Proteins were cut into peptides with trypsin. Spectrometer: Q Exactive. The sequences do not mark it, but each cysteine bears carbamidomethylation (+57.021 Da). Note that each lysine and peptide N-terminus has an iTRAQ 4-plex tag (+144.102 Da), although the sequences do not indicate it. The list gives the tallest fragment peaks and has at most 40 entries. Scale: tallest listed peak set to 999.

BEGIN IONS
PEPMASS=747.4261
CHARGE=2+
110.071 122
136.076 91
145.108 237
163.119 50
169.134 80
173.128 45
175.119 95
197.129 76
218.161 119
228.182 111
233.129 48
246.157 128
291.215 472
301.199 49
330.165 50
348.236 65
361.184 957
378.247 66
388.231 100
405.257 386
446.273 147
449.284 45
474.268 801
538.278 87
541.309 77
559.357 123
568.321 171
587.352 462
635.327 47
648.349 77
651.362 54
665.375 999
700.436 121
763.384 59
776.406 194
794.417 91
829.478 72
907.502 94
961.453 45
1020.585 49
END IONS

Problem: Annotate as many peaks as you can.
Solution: y1 +K = 291.22 | y2 +N = 405.26 | y3 +Y = 568.32 | y4 +P = 665.38 | y5 +E = 794.42 | y6 +L = 907.50 | y7 +L = 1020.59 | b1 +T = 246.16 | b2 +D = 361.18 | b3 +L = 474.27 | b4 +L = 587.35 | b5 +L = 700.44 | b6 +E = 829.48 | y2-NH3 = 388.23 | y4-NH3 = 648.35 | y5-H2O = 776.41 | a1 = 218.16 | a3 = 446.27 | a4 = 559.36 | immonium Y = 136.08 | cleaved tag = 145.11

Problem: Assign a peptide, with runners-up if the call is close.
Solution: TDLLLEPYNK - 99%

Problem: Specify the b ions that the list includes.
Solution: b1, b2, b3, b4, b5 and b6.

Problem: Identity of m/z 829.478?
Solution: The ion b6 gives the peak at m/z 829.478; it corresponds to the first 6 residues (TDLLLE), charge 1+.

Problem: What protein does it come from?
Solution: Myosin-9 (Myh9, Q8VDD5), residues 290 to 299.